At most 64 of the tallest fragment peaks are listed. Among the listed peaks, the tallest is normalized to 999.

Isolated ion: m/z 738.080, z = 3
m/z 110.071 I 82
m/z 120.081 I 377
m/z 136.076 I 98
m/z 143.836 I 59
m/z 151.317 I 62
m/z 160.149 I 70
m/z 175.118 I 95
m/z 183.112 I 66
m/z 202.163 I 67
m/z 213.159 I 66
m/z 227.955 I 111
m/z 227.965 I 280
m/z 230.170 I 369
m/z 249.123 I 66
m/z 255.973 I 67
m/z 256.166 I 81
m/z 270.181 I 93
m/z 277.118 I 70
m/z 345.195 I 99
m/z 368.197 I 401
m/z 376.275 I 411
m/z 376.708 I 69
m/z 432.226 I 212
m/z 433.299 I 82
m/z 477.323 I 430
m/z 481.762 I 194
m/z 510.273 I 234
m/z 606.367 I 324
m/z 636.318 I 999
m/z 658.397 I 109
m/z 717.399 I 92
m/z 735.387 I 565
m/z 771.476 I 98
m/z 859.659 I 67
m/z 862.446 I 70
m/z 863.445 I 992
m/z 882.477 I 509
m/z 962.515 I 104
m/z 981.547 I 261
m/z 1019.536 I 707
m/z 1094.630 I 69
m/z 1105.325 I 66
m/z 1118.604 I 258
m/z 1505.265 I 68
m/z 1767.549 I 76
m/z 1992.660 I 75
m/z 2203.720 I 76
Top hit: (+229.16)-GFSDVQVGVIVFEETK(+229.16), probability 99%
Molecular formula: C96[13C]8H164N20[15N]2O30; Intensity explained: 69%; Bonds covered: 11 of 15; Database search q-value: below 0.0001; Observed mass: 2211.218 Da
Fragment matches:
* 120.081 = imm F
* 213.159 = int(VI)
* 230.170 = whole tag
* 249.123 = int(FE-CO)
* 256.166 = int(VGV)
* 270.181 = int(GVI)
* 277.118 = int(FE)
* 376.275 = y1
* 477.323 = y2
* 606.367 = y3
* 636.318 = b4
* 717.399 = y4-H2O
* 735.387 = b5
* 863.445 = b6
* 882.477 = y5
* 962.515 = b7
* 981.547 = y6
* 1019.536 = b8
* 1094.630 = y7
* 1118.604 = b9

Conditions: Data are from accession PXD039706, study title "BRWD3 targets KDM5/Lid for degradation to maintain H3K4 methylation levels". Biological source: Drosophila melanogaster. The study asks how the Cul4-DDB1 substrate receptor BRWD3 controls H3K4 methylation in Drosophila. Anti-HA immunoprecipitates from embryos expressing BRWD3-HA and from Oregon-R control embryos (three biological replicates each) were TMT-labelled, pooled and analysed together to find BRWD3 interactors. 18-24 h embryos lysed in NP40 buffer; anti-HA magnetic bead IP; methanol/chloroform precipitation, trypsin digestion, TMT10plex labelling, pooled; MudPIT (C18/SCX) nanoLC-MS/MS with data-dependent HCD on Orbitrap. Experimental condition: material: embryos; time: 18-24 h after egg laying; extract: anti-HA immunoprecipitation; mixed conditions: BRWD3-HA IP and Oregon-R control IP, 3 replicates each. For digestion, trypsin was used. Acquisition details: instrument Orbitrap Fusion, fragmentation HCD.